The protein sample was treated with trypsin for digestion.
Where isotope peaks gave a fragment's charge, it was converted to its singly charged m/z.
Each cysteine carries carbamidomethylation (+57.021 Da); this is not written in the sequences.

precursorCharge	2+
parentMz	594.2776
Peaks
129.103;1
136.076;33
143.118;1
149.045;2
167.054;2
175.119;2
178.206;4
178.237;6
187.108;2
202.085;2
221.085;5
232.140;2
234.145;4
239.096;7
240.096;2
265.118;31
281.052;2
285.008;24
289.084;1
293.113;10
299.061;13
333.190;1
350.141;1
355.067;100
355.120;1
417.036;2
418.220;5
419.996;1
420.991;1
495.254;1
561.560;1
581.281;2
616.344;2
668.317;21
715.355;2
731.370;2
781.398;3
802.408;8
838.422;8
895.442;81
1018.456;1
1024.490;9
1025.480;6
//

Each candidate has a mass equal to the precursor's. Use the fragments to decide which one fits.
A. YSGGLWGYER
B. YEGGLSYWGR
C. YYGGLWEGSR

B (YEGGLSYWGR).

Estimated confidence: high
Identified fragments:
m/z 175.119: y1 +R
m/z 232.140: y2 +G
m/z 418.220: y3 +W
m/z 581.281: y4 +Y
m/z 668.317: y5 +S
m/z 781.398: y6 +L
m/z 838.422: y7 +G
m/z 895.442: y8 +G
m/z 1024.490: y9 +E
m/z 293.113: b2 +YE
m/z 265.118: a2
m/z 136.076: immonium Y